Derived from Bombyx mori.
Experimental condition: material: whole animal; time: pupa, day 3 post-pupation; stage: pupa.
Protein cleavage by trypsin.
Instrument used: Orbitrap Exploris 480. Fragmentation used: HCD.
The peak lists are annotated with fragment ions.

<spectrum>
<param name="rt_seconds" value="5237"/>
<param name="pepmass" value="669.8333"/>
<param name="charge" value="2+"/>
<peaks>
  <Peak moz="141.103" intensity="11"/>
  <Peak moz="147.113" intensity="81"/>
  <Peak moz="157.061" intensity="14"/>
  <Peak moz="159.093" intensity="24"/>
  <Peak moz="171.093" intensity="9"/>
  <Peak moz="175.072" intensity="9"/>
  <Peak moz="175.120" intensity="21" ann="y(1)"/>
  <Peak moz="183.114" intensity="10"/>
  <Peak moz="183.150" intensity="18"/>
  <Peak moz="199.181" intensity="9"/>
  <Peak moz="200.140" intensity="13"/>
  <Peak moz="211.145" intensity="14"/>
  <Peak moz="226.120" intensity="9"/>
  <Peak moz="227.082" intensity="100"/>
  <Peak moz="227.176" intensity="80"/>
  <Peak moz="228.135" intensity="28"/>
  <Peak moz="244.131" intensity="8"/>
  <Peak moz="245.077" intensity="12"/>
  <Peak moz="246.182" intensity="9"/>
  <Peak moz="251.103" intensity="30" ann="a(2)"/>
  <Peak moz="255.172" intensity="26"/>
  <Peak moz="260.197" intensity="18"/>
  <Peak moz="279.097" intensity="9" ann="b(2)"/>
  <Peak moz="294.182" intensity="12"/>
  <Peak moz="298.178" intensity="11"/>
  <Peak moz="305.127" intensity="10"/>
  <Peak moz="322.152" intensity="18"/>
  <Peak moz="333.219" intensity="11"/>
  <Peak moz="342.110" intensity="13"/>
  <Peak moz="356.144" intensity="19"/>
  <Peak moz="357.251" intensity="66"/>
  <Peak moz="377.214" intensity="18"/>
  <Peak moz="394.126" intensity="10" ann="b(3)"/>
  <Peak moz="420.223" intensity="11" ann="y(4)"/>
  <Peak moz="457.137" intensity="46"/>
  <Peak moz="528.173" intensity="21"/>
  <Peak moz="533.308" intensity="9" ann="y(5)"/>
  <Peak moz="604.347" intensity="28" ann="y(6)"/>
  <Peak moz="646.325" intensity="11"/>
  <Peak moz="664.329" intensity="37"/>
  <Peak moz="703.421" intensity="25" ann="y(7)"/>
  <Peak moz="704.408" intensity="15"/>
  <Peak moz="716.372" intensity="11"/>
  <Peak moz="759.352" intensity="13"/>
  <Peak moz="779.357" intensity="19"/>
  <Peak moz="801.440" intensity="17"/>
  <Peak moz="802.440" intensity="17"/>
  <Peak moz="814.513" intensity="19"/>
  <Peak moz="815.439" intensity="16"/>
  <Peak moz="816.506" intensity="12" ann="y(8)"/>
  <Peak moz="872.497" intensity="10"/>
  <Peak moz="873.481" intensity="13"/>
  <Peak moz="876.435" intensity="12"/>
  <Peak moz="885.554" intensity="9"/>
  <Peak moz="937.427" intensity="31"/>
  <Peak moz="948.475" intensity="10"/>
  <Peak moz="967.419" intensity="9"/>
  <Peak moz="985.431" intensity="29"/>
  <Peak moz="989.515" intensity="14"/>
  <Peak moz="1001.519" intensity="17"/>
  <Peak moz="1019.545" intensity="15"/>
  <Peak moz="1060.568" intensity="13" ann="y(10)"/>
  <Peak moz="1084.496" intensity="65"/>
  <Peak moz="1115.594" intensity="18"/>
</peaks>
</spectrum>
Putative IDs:
#1 DYDELVALSSAR	0.90
Chemical formula: C57H91N15O22
Calculated mass: 1337.6463 Da
Matched intensity: 13%
Bond coverage: 8 of 11
Order not shown by the fragments: D1-Y2, S9-A11